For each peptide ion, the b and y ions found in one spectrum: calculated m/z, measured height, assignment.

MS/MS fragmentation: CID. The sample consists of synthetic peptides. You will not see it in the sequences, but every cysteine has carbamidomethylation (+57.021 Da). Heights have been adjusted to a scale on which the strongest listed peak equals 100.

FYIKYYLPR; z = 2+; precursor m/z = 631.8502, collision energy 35
mz:272.172 int:7 y2
mz:311.139 int:31 b2
mz:385.256 int:8 y3
mz:420.242 int:9 y6^2+
mz:424.223 int:8 b3
mz:439.726 int:1 b6^2+
mz:476.784 int:24 y7^2+
mz:496.268 int:1 b7^2+
mz:544.794 int:1 b8^2+
mz:548.319 int:42 y4
mz:552.318 int:5 b4
mz:558.316 int:14 y8^2+
mz:711.382 int:100 y5
mz:715.381 int:11 b5
mz:839.477 int:58 y6
mz:878.445 int:4 b6
mz:952.561 int:27 y7
mz:991.529 int:7 b7

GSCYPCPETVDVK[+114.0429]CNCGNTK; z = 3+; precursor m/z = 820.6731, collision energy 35
mz:305.091 int:4 b3
mz:468.155 int:6 b4
mz:548.237 int:1 y8^2+
mz:597.771 int:2 y9^2+
mz:655.285 int:2 y10^2+
mz:704.819 int:1 y11^2+
mz:725.238 int:3 b6
mz:755.343 int:2 y12^2+
mz:868.391 int:8 y14^2+
mz:948.406 int:8 y15^2+
mz:996.932 int:100 y16^2+
mz:1078.464 int:18 y17^2+
mz:1158.479 int:2 y18^2+
mz:1194.535 int:2 y9

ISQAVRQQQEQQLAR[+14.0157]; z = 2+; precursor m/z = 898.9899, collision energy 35
mz:260.172 int:3 y2
mz:329.182 int:2 b3
mz:373.256 int:15 y3
mz:400.219 int:6 b4
mz:499.287 int:8 b5
mz:501.314 int:10 y4
mz:520.286 int:3 b9^2+
mz:629.373 int:84 y5
mz:648.836 int:24 b11^2+
mz:649.850 int:6 y10^2+
mz:655.389 int:27 b6
mz:699.384 int:8 y11^2+
mz:712.866 int:26 b12^2+
mz:734.903 int:16 y12^2+
mz:758.416 int:11 y6
mz:769.408 int:21 b13^2+
mz:783.447 int:30 b7
mz:798.932 int:3 y13^2+
mz:804.926 int:19 b14^2+
mz:842.448 int:13 y14^2+
mz:886.474 int:29 y7
mz:911.506 int:27 b8
mz:1014.533 int:29 y8
mz:1039.564 int:22 b9
mz:1142.591 int:35 y9
mz:1168.607 int:97 b10
mz:1296.666 int:25 b11
mz:1298.692 int:5 y10
mz:1424.724 int:26 b12
mz:1537.808 int:19 b13
mz:1608.845 int:100 b14

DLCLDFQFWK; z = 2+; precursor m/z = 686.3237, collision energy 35
mz:229.118 int:4 b2
mz:333.192 int:11 y2
mz:389.149 int:26 b3
mz:480.261 int:20 y3
mz:502.233 int:11 b4
mz:572.268 int:100 y8^2+
mz:608.319 int:15 y4
mz:617.260 int:12 b5
mz:755.388 int:17 y5
mz:764.328 int:11 b6
mz:870.414 int:44 y6
mz:892.387 int:11 b7
mz:983.499 int:37 y7
mz:1039.455 int:15 b8
mz:1143.529 int:17 y8
mz:1225.535 int:18 b9

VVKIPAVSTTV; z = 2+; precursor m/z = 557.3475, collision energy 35
mz:199.144 int:6 b2
mz:219.134 int:13 y2
mz:320.182 int:3 y3
mz:327.239 int:11 b3
mz:407.214 int:37 y4
mz:440.323 int:41 b4
mz:448.284 int:3 b9^2+
mz:458.279 int:11 y9^2+
mz:498.808 int:23 b10^2+
mz:506.282 int:4 y5
mz:507.813 int:3 y10^2+
mz:537.376 int:5 b5
mz:577.319 int:2 y6
mz:608.413 int:5 b6
mz:674.372 int:44 y7
mz:707.481 int:100 b7
mz:787.456 int:33 y8
mz:794.513 int:9 b8
mz:895.561 int:15 b9
mz:915.551 int:32 y9
mz:996.609 int:2 b10